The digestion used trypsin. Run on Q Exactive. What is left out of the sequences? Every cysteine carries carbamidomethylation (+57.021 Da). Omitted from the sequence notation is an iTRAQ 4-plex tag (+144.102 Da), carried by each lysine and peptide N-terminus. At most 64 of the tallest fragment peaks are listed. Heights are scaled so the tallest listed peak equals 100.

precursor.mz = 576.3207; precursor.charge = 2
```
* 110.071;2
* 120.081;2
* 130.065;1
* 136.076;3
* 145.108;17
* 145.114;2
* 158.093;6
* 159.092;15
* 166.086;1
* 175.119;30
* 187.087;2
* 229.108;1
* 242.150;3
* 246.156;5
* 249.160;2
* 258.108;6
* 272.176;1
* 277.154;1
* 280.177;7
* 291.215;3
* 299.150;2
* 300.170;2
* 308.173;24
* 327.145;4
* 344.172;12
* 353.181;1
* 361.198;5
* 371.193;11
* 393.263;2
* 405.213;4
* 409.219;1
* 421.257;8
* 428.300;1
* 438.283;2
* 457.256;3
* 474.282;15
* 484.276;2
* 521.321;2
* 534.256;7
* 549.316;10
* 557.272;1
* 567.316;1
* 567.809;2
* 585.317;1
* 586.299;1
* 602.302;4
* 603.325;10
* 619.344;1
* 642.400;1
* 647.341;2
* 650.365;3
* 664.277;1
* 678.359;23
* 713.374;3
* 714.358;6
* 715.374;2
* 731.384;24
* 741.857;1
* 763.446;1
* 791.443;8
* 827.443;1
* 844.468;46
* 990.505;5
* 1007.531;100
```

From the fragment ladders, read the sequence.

Precursor m/z = 576.3207, charge = 2+, neutral mass = 1150.627 Da.

The y series is read from the C-terminus and starts from water plus a proton (19.018):
y1 175.119: +156.101 = R
y2 361.198: +186.079 = W
y3 474.282: +113.084 = L/I
y4 603.325: +129.043 = E
y5 731.384: +128.059 = Q
y6 844.468: +113.084 = L/I
Beyond the last y ion, up to the whole peptide (MH+): 307.17 = Y with the terminal +144.10

We read the b series from the N-terminus, starting from a proton (1.007):
b1 308.173: +307.166 = Y with the terminal +144.10
b2 421.257: +113.084 = L/I
b3 549.316: +128.059 = Q
b4 678.359: +129.043 = E
b5 791.443: +113.084 = L/I
Gap between the last b ion and the whole peptide (MH+, less water): 342.18 = a mass that would fit R + W

The peptide assignment is YIQELWR, for which the calculated mass is 1150.626 Da. The ladders do not distinguish L from I.

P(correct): 0.99
Fragment annotation: 136.076 (immonium Y), 145.108 (intact tag), 158.093 (y1-NH3), 159.092 (immonium W), 175.119 (y1), 242.150 (int(IQ)), 258.108 (int(QE)), 272.176 (int(LW-CO)), 280.177 (a1), 300.170 (int(LW)), 308.173 (b1), 344.172 (y2-NH3), 353.181 (int(IQE-H2O)), 361.198 (y2), 371.193 (int(IQE)), 393.263 (a2), 421.257 (b2), 457.256 (y3-NH3), 474.282 (y3), 484.276 (int(IQEL)), 521.321 (a3), 549.316 (b3), 557.272 (int(QELW)), 567.316 (p-H2O++), 567.809 (p-NH3++), 585.317 (y4-H2O), 586.299 (y4-NH3), 603.325 (y4), 650.365 (a4), 678.359 (b4), 713.374 (y5-H2O), 714.358 (y5-NH3), 731.384 (y5), 763.446 (a5), 791.443 (b5), 827.443 (y6-NH3), 844.468 (y6)